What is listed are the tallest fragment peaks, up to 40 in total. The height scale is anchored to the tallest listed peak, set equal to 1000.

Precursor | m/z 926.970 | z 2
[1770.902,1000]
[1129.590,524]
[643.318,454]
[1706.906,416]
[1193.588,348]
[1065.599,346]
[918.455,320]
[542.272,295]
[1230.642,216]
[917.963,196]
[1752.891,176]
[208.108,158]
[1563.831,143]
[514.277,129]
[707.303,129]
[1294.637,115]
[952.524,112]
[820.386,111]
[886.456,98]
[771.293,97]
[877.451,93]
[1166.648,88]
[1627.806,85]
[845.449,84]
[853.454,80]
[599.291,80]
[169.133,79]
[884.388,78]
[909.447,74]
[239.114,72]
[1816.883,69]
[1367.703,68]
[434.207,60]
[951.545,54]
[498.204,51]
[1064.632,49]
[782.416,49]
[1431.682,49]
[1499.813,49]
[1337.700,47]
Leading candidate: QPPVHTPLVIGSEM(ox)GM(ox)K (0.90)
Molecular formula: C80H133N21O25S2; Calculated monoisotopic mass: 1851.9223 Da; Intensity explained: 61%; Backbone bonds with an ion: 7 of 16; Source protein: Cyclase (SMACR_03917, A0A8S9A343); Taxon: Sordaria macrospora; Observed mass: 1851.925 Da; Order taken from the database: Q1-P2, P3-V4, P7-V9, G11-E13, M14-K17
Assigned peaks:
498.204 y4
771.293 y7
884.388 y8
1193.588 y11
1294.637 y12
1431.682 y13
1627.806 y15
434.207 y4-CH4SO
707.303 y7-CH4SO
820.386 y8-CH4SO
1129.590 y11-CH4SO
1230.642 y12-CH4SO
1367.703 y13-CH4SO
208.108 b2-H2O
542.272 b5-NH3
643.318 b6-NH3
853.454 b8-NH3
951.545 b9-H2O
952.524 b9-NH3
1064.632 b10-H2O
1065.599 b10-NH3
1337.700 b13-H2O
917.963 prec-H2O++
918.455 prec-NH3++
239.114 int HT

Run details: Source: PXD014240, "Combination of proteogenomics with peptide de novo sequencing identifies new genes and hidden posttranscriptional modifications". Source organism: Sordaria macrospora. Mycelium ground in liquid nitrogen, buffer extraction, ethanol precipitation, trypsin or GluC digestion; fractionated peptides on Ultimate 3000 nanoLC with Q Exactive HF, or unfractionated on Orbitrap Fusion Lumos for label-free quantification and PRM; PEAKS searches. The sample: strain: R19027 (wild type); genotype: wild type; genome: PRJNA391581; material: mycelium; time: 7 days; medium: BMM liquid medium; method: trypsin digestion, pH 8. The protease here was trypsin.